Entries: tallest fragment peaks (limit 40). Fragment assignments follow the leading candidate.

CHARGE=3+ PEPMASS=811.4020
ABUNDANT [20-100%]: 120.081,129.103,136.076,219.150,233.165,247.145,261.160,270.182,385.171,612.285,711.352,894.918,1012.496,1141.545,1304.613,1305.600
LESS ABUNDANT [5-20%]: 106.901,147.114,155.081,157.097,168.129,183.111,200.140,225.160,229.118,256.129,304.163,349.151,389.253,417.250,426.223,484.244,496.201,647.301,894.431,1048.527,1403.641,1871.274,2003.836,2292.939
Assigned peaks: 426.22 y3 +HNR, 612.29 y5 +GE, 711.35 y6 +V, 1012.50 y9 +GMI, 1141.55 y10 +E, 1304.61 y11 +Y, 894.43 y16²⁺, 157.10 b2 +GV, 270.18 b3 +I, 417.25 b4 +F, 129.10 a2, 389.25 a4, 155.08 PG internal, 219.15 FV-CO internal, 229.12 VE internal, 233.17 IF-CO internal, 247.15 FV internal, 256.13 PGT internal, 261.16 IF internal, 385.17 EPGT internal, 484.24 PGTEV internal, 647.30 PGTEVY internal, 120.08 imm. F, 136.08 imm. Y
First choice: GVIFVEPGTEVYEGMIVGEHNR, probability 90%
Theoretical neutral mass: 2431.1842 Da; Explained intensity: 78%; Bonds covered: 10 of 21; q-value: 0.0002; Protein match: Large ribosomal subunit assembly factor BipA (bipA, O07631); Position in protein: 510-531

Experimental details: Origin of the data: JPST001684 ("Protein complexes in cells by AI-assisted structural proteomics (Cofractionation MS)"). The sample analysed here came from Bacillus subtilis subsp. subtilis str. 168. Experimental condition: strain: 168. Protein digestion was performed with trypsin. Instrument | Q Exactive.